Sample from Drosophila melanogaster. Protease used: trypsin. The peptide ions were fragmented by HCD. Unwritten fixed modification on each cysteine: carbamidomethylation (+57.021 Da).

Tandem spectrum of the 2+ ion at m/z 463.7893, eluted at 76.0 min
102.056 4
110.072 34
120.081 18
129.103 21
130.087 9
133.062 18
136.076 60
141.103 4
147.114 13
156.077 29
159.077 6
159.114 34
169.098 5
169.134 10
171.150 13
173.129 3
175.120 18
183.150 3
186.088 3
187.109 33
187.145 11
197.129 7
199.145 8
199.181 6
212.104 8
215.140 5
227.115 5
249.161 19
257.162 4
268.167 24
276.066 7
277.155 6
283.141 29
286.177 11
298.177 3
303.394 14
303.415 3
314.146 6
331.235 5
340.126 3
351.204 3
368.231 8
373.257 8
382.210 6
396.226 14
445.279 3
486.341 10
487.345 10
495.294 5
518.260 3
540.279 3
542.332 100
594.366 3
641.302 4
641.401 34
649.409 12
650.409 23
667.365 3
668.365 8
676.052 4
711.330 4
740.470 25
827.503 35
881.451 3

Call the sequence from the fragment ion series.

The precursor sits at m/z 463.7893 with charge 2+, so the neutral mass is 925.564 Da.

y series read C-terminus first; origin at water plus a proton (19.018):
y1 147.114: +128.096 = K
y3 331.235: +184.121 = possibly A + L/I (order not shown)
y4 445.279: +114.044 = N
y5 542.332: +97.053 = P
y6 641.401: +99.069 = V
y7 740.470: +99.069 = V
y8 827.503: +87.033 = S
Last y ion to whole peptide (MH+): 99.07 = V

The b-ion series, read from the N-terminus, with a start of 1.007 (one proton):
b2 187.109: +186.102 = possibly S + V (order not shown)
b3 286.177: +99.068 = V

Sequence with mass gaps: VSVVPN[184.121]K.

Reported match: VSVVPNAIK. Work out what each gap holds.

184.121 = AI (calculated 184.121)
Peptide mass: 925.560 Da (calculated).

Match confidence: 99%
Ion assignments: {"129.103": "y1-H2O+", "130.087": "y1-NH3+", "147.114": "y1+", "159.114": "a2+", "169.098": "b2-H2O+", "187.109": "b2+", "268.167": "b3-H2O+", "283.141": "internal PNA", "286.177": "b3+", "331.235": "y3+", "382.210": "internal VPNA", "396.226": "internal PNAI", "445.279": "y4+", "542.332": "y5+", "641.401": "y6+", "740.470": "y7+", "827.503": "y8+"}